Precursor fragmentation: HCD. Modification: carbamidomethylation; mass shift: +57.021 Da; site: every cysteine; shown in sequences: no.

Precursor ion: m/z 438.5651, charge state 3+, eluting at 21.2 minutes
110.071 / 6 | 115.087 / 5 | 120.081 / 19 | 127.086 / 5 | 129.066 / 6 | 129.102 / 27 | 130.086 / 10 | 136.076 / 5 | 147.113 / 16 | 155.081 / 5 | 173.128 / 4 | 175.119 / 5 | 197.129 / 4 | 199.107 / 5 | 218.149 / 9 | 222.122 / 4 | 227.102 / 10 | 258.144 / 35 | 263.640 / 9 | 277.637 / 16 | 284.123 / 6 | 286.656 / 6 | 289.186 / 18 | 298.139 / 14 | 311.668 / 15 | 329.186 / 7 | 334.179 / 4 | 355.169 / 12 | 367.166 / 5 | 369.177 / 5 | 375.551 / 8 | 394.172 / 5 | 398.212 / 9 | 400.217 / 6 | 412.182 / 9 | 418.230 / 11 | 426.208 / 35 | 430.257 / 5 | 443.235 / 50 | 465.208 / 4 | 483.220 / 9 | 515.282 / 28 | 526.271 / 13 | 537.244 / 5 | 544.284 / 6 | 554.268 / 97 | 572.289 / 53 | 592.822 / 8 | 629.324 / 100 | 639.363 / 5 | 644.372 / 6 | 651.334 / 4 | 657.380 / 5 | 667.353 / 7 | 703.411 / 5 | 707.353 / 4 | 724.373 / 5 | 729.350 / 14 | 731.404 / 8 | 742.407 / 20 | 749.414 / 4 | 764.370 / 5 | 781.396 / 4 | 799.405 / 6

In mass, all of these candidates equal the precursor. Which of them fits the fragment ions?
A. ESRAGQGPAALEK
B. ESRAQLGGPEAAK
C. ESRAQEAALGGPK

Choose B, ESRAQLGGPEAAK. Totals of matched b and y ions: 2 for A, 11 for B and 4 for C.

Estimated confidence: near certain
Annotated peaks:
m/z 629.324: y_7
m/z 554.268: b_5-18
m/z 443.235: int. SRAQ
m/z 258.144: y_5^2
m/z 426.208: b_4-18
m/z 515.282: y_5
m/z 129.102: y_1-18
m/z 742.407: y_8
m/z 289.186: y_3
m/z 277.637: b_5-18^2
m/z 147.113: y_1
m/z 298.139: int. PEA
m/z 355.169: b_3-18
m/z 418.230: y_4
m/z 227.102: int. PE
m/z 130.086: y_1-17
m/z 218.149: y_2
m/z 592.822: y_12^2
m/z 667.353: b_6-18
m/z 286.656: y_6^2
m/z 284.123: int. GPE
m/z 799.405: b_8
m/z 400.217: y_4-18
m/z 724.373: b_7-18
m/z 155.081: int. GP
m/z 127.086: int. GP-28
m/z 199.107: int. PE-28
m/z 369.177: int. PEAA
m/z 781.396: b_8-18
m/z 334.179: b_6-18^2